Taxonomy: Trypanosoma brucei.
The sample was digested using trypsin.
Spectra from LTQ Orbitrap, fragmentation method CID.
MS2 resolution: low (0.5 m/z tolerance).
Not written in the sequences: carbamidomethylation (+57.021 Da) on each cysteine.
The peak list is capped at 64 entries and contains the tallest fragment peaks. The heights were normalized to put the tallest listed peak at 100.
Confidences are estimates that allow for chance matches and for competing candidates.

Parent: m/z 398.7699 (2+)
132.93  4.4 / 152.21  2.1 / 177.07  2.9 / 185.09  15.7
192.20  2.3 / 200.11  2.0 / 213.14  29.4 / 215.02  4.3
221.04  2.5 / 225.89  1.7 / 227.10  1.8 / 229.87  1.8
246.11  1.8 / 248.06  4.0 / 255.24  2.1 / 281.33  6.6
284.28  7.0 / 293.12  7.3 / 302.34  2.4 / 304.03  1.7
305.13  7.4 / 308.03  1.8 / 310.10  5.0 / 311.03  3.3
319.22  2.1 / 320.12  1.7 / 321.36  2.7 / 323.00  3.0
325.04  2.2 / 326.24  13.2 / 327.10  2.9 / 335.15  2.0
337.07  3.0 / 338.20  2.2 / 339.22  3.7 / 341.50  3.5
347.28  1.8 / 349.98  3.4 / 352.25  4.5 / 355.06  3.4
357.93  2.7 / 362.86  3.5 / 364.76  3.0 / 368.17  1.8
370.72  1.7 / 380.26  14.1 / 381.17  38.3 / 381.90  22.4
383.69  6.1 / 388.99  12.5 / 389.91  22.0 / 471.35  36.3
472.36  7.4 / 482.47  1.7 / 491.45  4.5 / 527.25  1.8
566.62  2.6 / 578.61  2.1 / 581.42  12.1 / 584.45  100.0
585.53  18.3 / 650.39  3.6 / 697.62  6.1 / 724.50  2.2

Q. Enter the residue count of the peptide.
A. Residues: 7.

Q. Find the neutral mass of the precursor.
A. 795.525 Da, obtained as 2 × (m/z − 1.00728).

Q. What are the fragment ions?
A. 185.09 = a2, 213.14 = b2, 326.24 = b3, 389.91 = precursor-H2O^2, 471.35 = y4, 472.36 = y4+i, 584.45 = y5, 585.53 = y5+i, 650.39 = b6, 697.62 = y6

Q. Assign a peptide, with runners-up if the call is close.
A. {"VLLPQVK": 0.95}

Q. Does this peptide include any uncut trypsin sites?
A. No site was missed.

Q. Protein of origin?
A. Isopentenyl-pyrophosphate isomerase (idi1, Q5QQ45), residues 189 to 195.

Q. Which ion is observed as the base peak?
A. Ion: y5. m/z: 584.45. Corresponds to the last 5 residues (LPQVK), charge 1+.